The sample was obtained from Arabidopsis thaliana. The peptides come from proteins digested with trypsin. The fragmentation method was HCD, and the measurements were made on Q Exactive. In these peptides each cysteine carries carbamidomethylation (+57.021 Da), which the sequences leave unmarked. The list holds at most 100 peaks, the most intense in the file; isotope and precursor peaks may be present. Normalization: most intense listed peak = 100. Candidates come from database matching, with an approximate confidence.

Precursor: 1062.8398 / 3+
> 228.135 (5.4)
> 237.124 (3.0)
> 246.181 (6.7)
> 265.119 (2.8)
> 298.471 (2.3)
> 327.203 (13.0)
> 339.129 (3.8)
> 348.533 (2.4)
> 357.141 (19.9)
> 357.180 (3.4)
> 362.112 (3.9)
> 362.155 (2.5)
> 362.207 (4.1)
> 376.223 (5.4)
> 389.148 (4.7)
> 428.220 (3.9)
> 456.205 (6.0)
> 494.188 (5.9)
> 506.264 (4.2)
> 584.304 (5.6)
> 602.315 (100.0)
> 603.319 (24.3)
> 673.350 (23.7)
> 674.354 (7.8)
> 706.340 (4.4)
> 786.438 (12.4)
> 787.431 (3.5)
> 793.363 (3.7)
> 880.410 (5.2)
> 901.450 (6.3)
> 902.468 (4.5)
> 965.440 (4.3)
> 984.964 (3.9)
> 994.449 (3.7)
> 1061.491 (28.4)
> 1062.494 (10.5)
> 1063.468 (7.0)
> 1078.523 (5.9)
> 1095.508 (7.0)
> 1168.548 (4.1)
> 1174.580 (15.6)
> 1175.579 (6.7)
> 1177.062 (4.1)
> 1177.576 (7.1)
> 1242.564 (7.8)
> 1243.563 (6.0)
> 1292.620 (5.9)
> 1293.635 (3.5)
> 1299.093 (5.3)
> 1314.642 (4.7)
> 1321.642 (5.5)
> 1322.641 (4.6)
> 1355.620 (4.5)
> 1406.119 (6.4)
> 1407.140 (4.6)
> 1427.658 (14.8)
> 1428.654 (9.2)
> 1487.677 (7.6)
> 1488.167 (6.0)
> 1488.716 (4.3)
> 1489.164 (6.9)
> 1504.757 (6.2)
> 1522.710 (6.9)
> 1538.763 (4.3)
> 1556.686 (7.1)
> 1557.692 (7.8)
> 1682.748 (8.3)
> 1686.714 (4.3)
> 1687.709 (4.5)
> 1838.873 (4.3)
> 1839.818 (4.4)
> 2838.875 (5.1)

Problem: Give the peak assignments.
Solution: 246.181 y_2 +VK | 602.315 y_6 | 673.350 y_7 +A | 786.438 y_8 +L | 901.450 y_9 +D | 1174.580 y_11 +LC | 1321.642 y_12 +F | 1522.710 y_14 +SN | 1682.748 y_15 +C | 1177.062 y_22^2 | 1355.620 y_25^2 +NDQ | 1487.677 y_27^2 +YT | 376.223 b_3 +LVY | 706.340 b_6 +TND | 1504.757 b_14 | 584.304 y_6-H2O | 1168.548 y_22-NH3^2 | 237.124 internal YT-CO | 265.119 internal YT | 357.141 internal PGSD | 362.112 internal CSN | 389.148 internal LCD | 456.205 internal PGSDV | 494.188 internal YTND | 603.319 y_6 13C | 674.354 y_7 13C | 1175.579 y_11 13C | 1322.641 y_12 13C | 1488.167 y_27^2 13C

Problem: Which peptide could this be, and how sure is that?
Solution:
  LVYTNDQGETVKGVCSNFLCDLAPGSDVK (confidence 99%)

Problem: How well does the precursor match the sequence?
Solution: Using the theoretical m/z of 1062.8409, one obtains an error of -1.0 ppm.